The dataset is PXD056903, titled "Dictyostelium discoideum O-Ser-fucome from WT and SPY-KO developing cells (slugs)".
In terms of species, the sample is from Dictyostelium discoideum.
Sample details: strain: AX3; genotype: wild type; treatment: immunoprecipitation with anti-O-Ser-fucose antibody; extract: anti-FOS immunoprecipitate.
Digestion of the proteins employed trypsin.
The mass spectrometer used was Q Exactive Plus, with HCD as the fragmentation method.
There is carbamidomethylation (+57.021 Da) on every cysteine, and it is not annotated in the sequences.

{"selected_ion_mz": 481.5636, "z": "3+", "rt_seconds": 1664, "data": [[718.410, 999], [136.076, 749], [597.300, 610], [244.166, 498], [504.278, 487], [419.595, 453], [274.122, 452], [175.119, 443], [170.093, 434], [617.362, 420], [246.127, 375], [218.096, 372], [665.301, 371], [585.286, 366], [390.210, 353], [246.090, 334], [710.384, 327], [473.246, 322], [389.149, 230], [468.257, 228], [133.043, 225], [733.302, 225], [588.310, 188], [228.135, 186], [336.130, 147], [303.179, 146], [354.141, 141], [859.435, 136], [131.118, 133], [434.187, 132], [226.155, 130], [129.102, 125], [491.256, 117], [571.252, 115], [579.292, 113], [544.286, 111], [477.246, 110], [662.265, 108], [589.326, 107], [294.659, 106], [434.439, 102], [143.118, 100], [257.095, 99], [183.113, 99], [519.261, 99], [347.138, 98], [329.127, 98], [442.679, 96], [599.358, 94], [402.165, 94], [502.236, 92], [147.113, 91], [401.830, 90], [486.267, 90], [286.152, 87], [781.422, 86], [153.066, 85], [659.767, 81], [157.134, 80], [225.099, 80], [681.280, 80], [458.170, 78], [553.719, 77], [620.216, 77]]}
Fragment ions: 147.113 y1, 244.166 y2, 468.257 y4, 597.300 y5, 710.384 y6, 781.422 y7, 585.286 y10(2+), 665.301 y11(2+), 274.122 b2, 502.236 b4, 662.265 b5, 733.302 b6, 129.102 y1-18, 226.155 y2-18, 579.292 y5-18, 246.127 a2, 336.130 int ESH-18, 354.141 int ESH, 389.149 int CLD, 133.043 imm(C(cam))
Peptide: ICLDCALESHPK (confident, 99%)
PTMs: only the fixed ones
Monoisotopic mass: 1441.6694 Da
Precursor error: -0.3 ppm
Explained intensity: 36%
Neutral mass: 1441.669 Da
Order taken from the database: L3-D4, S9-H10
Likely interfering peptide: NMTISIER/2 at m/z 482.25, with 175.119 y1, 246.090 b2, 347.138 b3, 504.278 y4, 617.362 y5, 718.410 y6